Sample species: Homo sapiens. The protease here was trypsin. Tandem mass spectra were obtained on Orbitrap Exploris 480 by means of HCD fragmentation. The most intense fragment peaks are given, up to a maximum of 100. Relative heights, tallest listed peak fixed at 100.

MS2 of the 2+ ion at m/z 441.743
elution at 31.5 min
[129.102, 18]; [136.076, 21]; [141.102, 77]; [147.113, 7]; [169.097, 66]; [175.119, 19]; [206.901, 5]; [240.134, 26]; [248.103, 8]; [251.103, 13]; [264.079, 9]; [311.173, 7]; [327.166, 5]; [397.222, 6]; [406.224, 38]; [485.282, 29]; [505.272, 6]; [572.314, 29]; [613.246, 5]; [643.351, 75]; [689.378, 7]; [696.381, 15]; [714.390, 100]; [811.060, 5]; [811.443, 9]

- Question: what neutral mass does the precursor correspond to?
  From (m/z − 1.00728) × 2 we get 881.471 Da.

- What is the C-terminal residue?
  It is arginine (R).

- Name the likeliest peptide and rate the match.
  1. APAASPNVR, probability 0.99

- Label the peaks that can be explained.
  714.39: y7
141.10: a2
643.35: y6
169.10: b2
406.22: y8^2+
485.28: y4
572.31: y5
240.13: b3
175.12: y1
696.38: y7-18
811.44: y8
311.17: b4
397.22: y8-18^2+
327.17: internal PAAS

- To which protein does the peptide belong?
  Pyruvate carboxylase, mitochondrial (PC, P11498), residues 22 to 30.

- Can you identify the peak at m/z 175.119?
  The ion y1 accounts for m/z 175.119: the last residue (R), charge 1+.

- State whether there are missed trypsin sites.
  None.